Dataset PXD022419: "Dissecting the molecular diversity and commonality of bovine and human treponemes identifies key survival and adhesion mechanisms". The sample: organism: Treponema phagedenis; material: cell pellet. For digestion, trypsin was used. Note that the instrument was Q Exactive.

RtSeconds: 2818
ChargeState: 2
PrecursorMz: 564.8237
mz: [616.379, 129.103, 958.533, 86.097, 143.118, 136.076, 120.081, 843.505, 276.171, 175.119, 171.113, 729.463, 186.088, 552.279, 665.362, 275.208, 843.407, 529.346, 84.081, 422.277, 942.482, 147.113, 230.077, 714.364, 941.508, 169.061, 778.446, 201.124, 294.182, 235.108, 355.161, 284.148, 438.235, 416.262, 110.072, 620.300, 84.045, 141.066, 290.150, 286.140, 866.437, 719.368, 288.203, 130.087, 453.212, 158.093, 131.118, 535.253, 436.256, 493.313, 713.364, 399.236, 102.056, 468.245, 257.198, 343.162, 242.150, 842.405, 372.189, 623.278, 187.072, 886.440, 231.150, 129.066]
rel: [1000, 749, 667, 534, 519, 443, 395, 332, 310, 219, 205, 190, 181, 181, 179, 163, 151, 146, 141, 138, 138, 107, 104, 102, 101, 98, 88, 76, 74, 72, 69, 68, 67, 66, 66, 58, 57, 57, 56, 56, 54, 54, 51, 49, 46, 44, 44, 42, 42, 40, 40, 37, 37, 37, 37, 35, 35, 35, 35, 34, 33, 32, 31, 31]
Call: AVDNISLQLR (prob. 0.99)
Elemental formula: C48H85N15O16
Theoretical neutral mass: 1127.6299 Da
Mass error: +2.6 ppm
Bonds covered: 8 of 9
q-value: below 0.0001
Identified fragments:
175.119 y1
288.203 y2
416.262 y3
529.346 y4
616.379 y5
729.463 y6
843.505 y7
958.533 y8
171.113 b2
286.140 b3
158.093 y1-NH3
399.236 y3-NH3
941.508 y8-NH3
143.118 a2
201.124 internal IS
230.077 internal DN
242.150 internal LQ
343.162 internal DNI
84.045 imm Q-NH3
86.097 imm L/I